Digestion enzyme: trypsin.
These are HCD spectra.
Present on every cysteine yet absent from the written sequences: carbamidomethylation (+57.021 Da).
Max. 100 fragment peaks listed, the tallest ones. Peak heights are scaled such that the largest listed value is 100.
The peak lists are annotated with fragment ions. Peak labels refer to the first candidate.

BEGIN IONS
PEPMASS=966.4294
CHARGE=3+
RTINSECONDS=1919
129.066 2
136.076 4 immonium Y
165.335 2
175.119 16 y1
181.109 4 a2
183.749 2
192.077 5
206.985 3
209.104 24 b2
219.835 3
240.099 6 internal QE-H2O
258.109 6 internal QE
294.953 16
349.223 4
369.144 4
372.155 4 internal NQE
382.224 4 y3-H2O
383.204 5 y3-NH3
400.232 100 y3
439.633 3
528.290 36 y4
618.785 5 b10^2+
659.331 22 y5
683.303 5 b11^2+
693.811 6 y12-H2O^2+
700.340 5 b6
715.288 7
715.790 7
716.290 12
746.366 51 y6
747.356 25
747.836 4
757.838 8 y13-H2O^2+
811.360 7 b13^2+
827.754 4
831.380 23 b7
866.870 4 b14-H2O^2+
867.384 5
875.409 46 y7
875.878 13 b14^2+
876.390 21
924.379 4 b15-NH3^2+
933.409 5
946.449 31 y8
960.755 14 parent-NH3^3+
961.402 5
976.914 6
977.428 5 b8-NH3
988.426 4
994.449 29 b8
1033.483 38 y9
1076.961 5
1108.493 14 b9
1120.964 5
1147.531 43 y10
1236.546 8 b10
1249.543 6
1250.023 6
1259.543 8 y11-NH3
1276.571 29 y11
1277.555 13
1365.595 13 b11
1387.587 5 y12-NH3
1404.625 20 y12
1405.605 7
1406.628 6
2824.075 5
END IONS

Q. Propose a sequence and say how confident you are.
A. AHKDTFMYNQEQQENSAESMQPQR, probability 99%